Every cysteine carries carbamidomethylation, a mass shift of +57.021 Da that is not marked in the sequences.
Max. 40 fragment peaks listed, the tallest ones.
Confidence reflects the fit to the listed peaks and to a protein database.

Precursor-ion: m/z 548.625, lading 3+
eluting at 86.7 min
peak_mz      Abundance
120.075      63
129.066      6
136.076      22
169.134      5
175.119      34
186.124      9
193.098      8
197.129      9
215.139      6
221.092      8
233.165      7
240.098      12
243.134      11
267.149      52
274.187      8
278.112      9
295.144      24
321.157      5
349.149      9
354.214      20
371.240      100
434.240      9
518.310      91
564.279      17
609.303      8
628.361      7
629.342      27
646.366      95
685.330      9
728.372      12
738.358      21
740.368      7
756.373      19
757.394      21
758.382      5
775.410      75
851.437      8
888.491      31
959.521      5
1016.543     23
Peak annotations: 175.119 is y1 +R; 274.187 is y2 +V; 371.240 is y3 +P; 186.124 is y3^2; 518.310 is y4 +F; 646.366 is y5 +Q; 775.410 is y6 +E; 888.491 is y7 +L; 959.521 is y8 +A; 1016.543 is y9 +G; 295.144 is b2 +FF; 685.330 is b6; 756.373 is b7 +A; 354.214 is y3-NH3; 629.342 is y5-NH3; 757.394 is y6-H2O; 758.382 is y6-NH3; 738.358 is b7-H2O; 851.437 is b8-H2O; 267.149 is a2; 728.372 is a7; 129.066 is internal GA; 169.134 is internal PV-CO; 193.098 is internal GY-CO; 197.129 is internal PV; 215.139 is internal LE-CO; 221.092 is internal GY; 243.134 is internal LE; 278.112 is internal GYG; 349.149 is internal GYGA; 136.076 is Imm-Y
Ranked matches:
- FFLGYGALEQFPVR (very high)
Calculated mass: 1642.8508 Da; Intensity explained: 85%; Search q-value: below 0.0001; From protein: Uncharacterized protein (SMACR_00552, A0A8S8ZX60); Precursor neutral mass: 1642.853 Da

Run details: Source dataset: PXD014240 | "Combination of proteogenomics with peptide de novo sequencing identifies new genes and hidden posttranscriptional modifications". The sample is from Sordaria macrospora. Sample conditions: strain: R19027 (wild type); genotype: wild type; genome: PRJNA391581; material: mycelium; time: 7 days; medium: BMM liquid medium; method: trypsin digestion, pH 8. Enzyme: trypsin.